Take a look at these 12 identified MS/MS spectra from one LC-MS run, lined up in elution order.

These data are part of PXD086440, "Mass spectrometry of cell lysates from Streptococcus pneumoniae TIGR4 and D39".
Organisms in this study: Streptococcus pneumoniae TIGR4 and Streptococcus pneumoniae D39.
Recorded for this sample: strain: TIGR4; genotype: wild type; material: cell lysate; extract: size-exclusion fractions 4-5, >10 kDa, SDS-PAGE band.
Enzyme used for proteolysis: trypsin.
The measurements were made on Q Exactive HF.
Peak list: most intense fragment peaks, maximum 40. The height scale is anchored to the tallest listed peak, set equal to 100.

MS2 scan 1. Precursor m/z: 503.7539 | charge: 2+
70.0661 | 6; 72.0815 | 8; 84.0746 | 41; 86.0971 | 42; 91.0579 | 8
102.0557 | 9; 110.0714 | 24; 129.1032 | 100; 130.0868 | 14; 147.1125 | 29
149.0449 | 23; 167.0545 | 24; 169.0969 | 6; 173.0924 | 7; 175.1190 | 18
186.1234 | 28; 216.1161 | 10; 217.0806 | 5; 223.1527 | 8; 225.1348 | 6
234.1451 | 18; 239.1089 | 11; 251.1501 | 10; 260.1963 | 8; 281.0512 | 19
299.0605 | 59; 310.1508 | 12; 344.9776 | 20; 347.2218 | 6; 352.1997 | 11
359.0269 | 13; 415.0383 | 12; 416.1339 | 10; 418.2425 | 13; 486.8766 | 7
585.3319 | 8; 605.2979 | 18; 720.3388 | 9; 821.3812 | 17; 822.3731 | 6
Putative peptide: GKTDAEVMR
How sure: fairly high
Other contenders: none
Fragment annotation:
- y1, 175.1190
- y6, 720.3388
- y7, 821.3812
- b2, 186.1234
- b2-NH3, 169.0969
- imm. V, 72.0815
- imm. E, 102.0557

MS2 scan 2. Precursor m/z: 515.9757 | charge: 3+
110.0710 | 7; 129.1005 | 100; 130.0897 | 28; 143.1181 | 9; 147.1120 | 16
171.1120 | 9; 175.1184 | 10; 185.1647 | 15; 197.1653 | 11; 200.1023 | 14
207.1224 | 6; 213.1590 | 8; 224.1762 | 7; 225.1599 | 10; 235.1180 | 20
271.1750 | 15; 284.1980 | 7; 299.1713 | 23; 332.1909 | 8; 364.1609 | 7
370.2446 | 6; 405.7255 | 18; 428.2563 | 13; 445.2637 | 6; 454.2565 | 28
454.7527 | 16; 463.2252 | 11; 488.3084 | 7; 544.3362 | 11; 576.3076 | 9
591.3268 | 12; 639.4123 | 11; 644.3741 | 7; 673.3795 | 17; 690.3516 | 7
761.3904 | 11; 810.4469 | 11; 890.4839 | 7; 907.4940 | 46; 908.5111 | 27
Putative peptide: KLVAAGVPHEVLNAK
How sure: fairly high
Other contenders: none
Fragment annotation:
- y1, 147.1120
- y3, 332.1909
- y5, 544.3362
- y6, 673.3795
- y7, 810.4469
- y7^2, 405.7255
- y8, 907.4940
- y8^2, 454.2565
- b7, 639.4123
- y1-H2O, 129.1005
- y4-NH3, 428.2563
- y8-NH3, 890.4839
- b2-H2O, 224.1762
- b2-NH3, 225.1599
- internal AAG, 200.1023
- internal LNA, 299.1713
- internal PHE, 364.1609
- internal VPHE, 463.2252
- internal PHEVL, 576.3076
- internal PHEVLN, 690.3516
- imm. H, 110.0710

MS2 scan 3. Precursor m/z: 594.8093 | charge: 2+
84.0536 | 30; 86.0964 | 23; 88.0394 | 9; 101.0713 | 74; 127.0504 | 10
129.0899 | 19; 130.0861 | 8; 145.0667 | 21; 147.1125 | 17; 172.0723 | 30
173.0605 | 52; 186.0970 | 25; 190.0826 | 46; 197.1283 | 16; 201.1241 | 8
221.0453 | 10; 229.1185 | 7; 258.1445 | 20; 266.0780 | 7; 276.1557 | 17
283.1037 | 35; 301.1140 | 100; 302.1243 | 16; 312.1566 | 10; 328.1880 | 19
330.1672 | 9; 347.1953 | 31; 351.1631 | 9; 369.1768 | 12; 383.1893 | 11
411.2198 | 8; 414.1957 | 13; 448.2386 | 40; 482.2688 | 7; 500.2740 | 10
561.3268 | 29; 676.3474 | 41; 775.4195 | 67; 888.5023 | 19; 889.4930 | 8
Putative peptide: DGQIVDITAEK
How sure: high
Other contenders: none
Fragment annotation:
- y1, 147.1125
- y2, 276.1557
- y3, 347.1953
- y4, 448.2386
- y5, 561.3268
- y6, 676.3474
- y7, 775.4195
- y8, 888.5023
- b3, 301.1140
- b4, 414.1957
- y1-NH3, 130.0861
- y2-H2O, 258.1445
- y3-NH3, 330.1672
- y9-NH3^2, 500.2740
- b3-H2O, 283.1037
- a1, 88.0394
- internal DI-CO, 201.1241
- internal DI, 229.1185
- internal IVD, 328.1880
- imm. L/I, 86.0964
- imm. Q, 101.0713

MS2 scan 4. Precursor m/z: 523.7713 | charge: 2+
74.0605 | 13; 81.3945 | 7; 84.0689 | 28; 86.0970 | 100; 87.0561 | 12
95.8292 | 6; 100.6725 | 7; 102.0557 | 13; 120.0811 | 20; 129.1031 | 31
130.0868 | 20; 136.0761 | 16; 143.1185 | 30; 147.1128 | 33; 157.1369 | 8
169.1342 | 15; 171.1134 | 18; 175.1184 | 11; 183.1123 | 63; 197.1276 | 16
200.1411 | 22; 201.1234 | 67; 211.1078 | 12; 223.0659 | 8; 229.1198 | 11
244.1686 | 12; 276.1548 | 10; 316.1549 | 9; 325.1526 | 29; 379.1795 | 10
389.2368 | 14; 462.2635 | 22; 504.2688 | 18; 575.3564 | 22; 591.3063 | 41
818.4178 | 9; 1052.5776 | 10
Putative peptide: EVNLSDLEK
How sure: high
Other contenders: none
Fragment annotation:
- y1, 147.1128
- y2, 276.1548
- y3, 389.2368
- y4, 504.2688
- y5, 591.3063
- y7, 818.4178
- b2, 229.1198
- y1-H2O, 129.1031
- y1-NH3, 130.0868
- b2-H2O, 211.1078
- b3-H2O, 325.1526
- a1, 102.0557
- a2, 201.1234
- imm. L/I, 86.0970
- imm. N, 87.0561

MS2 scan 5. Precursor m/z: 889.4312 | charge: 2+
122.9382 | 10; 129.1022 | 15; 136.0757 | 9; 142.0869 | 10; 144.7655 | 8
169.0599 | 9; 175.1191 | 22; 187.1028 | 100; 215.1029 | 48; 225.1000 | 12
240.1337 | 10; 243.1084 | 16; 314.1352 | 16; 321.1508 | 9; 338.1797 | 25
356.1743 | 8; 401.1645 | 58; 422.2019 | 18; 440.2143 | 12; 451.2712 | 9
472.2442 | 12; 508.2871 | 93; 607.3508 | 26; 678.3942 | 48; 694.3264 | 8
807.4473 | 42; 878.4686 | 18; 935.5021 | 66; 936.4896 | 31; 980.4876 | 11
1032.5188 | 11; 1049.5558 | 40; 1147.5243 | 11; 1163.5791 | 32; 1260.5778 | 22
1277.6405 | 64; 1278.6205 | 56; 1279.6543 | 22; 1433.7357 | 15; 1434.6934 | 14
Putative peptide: DVEGVNNNGAEAVGLYR picked at isotope +1
How sure: fairly high
Other contenders: none
Fragment annotation:
- y1, 175.1191
- y2, 338.1797
- y3, 451.2712
- y4, 508.2871
- y5, 607.3508
- y6, 678.3942
- y7, 807.4473
- y8, 878.4686
- y9, 935.5021
- y10, 1049.5558
- y11, 1163.5791
- y12, 1277.6405
- y14, 1433.7357
- b2, 215.1029
- b4, 401.1645
- y2-NH3, 321.1508
- y10-NH3, 1032.5188
- y12-NH3, 1260.5778
- internal NGA, 243.1084
- imm. Y, 136.0757

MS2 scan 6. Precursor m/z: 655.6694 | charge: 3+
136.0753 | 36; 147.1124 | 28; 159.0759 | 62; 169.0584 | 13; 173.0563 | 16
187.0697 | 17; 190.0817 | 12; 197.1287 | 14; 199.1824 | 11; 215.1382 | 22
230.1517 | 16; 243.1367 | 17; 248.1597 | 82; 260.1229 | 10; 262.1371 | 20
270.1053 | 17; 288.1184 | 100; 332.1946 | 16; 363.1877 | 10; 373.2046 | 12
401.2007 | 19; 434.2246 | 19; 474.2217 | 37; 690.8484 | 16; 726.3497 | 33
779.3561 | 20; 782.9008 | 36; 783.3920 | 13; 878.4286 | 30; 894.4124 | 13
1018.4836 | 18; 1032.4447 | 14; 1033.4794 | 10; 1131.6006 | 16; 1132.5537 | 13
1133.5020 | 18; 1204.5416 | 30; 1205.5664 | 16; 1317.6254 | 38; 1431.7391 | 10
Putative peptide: TGEILATTQRPTFDADTK
How sure: high
Other contenders: none
Fragment annotation:
- y1, 147.1124
- y2, 248.1597
- y3, 363.1877
- y4, 434.2246
- y8, 894.4124
- y12^2, 690.8484
- y13^2, 726.3497
- y14^2, 782.9008
- b2, 159.0759
- b3, 288.1184
- b4, 401.2007
- y2-H2O, 230.1517
- y7-H2O, 779.3561
- y9-NH3, 1033.4794
- b3-H2O, 270.1053
- a3, 260.1229
- a4, 373.2046
- internal GE-H2O, 169.0584
- internal GE, 187.0697

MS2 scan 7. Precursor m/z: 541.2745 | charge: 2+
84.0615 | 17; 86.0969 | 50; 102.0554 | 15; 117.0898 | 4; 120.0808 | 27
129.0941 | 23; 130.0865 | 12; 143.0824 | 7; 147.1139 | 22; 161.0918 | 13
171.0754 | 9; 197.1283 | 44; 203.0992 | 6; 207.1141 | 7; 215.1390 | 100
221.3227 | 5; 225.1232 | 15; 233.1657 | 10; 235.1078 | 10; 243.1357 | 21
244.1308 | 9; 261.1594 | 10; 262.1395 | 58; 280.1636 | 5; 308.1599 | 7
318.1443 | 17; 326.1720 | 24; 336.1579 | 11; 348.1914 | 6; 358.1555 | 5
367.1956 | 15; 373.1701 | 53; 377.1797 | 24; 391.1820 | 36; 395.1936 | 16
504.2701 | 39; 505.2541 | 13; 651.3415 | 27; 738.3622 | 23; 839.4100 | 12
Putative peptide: ELTSFIEDK
How sure: high
Other contenders: none
Fragment annotation:
- y1, 147.1139
- y2, 262.1395
- y3, 391.1820
- y4, 504.2701
- y5, 651.3415
- y5^2, 326.1720
- y6, 738.3622
- y7, 839.4100
- b2, 243.1357
- y1-NH3, 130.0865
- y2-H2O, 244.1308
- y3-H2O, 373.1701
- b2-H2O, 225.1232
- a1, 102.0554
- a2, 215.1390
- internal SF-CO, 207.1141
- internal FI-CO, 233.1657
- internal SF, 235.1078
- internal FI, 261.1594
- internal TSF-H2O, 318.1443
- internal TSF, 336.1579
- internal SFI, 348.1914
- imm. L/I, 86.0969
- imm. F, 120.0808

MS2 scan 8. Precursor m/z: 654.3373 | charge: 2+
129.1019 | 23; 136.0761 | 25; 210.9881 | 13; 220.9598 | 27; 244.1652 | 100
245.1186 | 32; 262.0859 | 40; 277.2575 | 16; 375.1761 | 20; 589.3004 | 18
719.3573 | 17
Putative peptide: M[Oxidation]NLTLNFVDPK
How sure: fairly high
Other contenders: none
Fragment annotation:
- y2, 244.1652
- b2, 262.0859
- b3, 375.1761
- b5, 589.3004
- y1-H2O, 129.1019

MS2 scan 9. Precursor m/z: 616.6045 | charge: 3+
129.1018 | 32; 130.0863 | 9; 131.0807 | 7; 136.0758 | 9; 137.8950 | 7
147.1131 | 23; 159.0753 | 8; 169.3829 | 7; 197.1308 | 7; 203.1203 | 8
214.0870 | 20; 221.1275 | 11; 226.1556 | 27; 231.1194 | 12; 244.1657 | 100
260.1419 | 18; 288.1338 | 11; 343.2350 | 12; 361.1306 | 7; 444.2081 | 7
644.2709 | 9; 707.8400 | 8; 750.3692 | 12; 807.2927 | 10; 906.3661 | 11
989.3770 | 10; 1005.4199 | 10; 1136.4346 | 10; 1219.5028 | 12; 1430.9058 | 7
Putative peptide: GTFM[Oxidation]M[Oxidation]VFDHYEDVPK
How sure: fairly high
Other contenders: none
Fragment annotation:
- y1, 147.1131
- y2, 244.1657
- y3, 343.2350
- y6, 750.3692
- b2, 159.0753
- y1-H2O, 129.1018
- y1-NH3, 130.0863
- y2-H2O, 226.1556
- b3-H2O, 288.1338
- a2, 131.0807
- internal VP, 197.1308
- imm. Y, 136.0758

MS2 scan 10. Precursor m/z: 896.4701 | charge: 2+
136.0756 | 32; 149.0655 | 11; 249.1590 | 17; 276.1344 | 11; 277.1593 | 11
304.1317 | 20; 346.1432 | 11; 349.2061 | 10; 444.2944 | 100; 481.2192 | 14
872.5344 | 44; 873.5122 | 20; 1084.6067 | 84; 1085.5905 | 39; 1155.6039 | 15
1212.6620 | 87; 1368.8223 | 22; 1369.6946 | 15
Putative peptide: YLM[Oxidation]GVGAPDSLIDGVIR
How sure: fairly high
Other contenders: none
Fragment annotation:
- y4, 444.2944
- y8, 872.5344
- y10, 1084.6067
- y12, 1212.6620
- b2, 277.1593
- b4, 481.2192
- a2, 249.1590
- imm. Y, 136.0756

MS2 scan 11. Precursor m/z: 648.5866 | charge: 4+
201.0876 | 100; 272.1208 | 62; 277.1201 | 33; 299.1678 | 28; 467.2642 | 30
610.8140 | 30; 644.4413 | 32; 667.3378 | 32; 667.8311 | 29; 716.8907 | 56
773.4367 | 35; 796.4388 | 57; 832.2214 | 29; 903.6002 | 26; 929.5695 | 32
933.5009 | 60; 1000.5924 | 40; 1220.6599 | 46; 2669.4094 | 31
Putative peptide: AEALFEAGADAIVIDTAHGHSAGVLR
How sure: fairly high
Other contenders: none
Fragment annotation:
- y8, 796.4388
- y9, 933.5009
- y12^2, 610.8140
- y14^2, 716.8907
- y15^2, 773.4367
- b2, 201.0876
- b3, 272.1208
- internal FE, 277.1201

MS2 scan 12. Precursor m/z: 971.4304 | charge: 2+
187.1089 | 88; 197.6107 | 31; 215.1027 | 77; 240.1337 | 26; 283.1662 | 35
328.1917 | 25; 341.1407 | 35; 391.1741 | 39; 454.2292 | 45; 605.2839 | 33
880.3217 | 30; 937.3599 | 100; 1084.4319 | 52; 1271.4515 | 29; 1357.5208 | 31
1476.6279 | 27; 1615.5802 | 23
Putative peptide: DVISGISWFGC[Carbamidomethyl]DVDDEK
How sure: fairly high
Other contenders: none
Fragment annotation:
- y5, 605.2839
- y7, 880.3217
- y8, 937.3599
- y9, 1084.4319
- y11, 1357.5208
- b2, 215.1027
- b3, 328.1917
- b5-H2O, 454.2292
- a2, 187.1089